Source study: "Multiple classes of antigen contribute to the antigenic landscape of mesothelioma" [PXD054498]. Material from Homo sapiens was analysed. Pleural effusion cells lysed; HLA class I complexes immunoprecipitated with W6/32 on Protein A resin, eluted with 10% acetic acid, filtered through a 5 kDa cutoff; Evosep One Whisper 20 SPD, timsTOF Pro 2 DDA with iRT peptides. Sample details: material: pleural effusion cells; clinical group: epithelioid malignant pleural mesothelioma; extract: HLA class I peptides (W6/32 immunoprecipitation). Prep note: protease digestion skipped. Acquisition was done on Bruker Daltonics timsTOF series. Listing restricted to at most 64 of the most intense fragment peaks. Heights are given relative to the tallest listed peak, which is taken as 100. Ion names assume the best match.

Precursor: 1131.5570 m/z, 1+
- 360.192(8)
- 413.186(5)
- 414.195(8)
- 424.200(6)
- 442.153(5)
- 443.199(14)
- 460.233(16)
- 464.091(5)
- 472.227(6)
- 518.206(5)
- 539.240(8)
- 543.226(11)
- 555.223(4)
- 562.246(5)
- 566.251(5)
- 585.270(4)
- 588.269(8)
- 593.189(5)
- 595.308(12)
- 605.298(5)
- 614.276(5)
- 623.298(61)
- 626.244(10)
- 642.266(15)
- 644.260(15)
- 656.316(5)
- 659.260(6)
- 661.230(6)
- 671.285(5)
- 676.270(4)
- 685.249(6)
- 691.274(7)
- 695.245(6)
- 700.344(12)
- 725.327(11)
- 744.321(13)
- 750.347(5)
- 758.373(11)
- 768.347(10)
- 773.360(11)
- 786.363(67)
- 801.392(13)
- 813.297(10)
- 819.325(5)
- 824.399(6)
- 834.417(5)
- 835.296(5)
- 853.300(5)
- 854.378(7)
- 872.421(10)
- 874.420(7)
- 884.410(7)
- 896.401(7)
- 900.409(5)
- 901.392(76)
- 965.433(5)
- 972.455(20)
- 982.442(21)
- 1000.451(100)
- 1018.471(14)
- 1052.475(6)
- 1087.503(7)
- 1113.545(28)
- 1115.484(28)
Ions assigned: 773.360 is y6, 874.420 is y7 +T, 460.233 is b4, 623.298 is b5 +Y, 786.363 is b6 +Y, 901.392 is b7 +D, 1000.451 is b8 +V, 443.199 is b4-NH3, 605.298 is b5-H2O, 768.347 is b6-H2O, 982.442 is b8-H2O, 595.308 is a5, 758.373 is a6, 972.455 is a8, 1113.545 is p-H2O, 442.153 is internal YYD
Best hit: KETTYYDVL
Confidence: 0.99
Competing matches: n/a
Molecular formula: C52H78N10O18; Calculated mass: 1130.5496 Da; Mass error: +0.1 ppm; Share of listed intensity explained: 56%; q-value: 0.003; Source protein: DnaJ homolog subfamily A member 1 (DNAJA1, P31689); Observed mass: 1130.550 Da; Residues the ladder does not order: K1-E2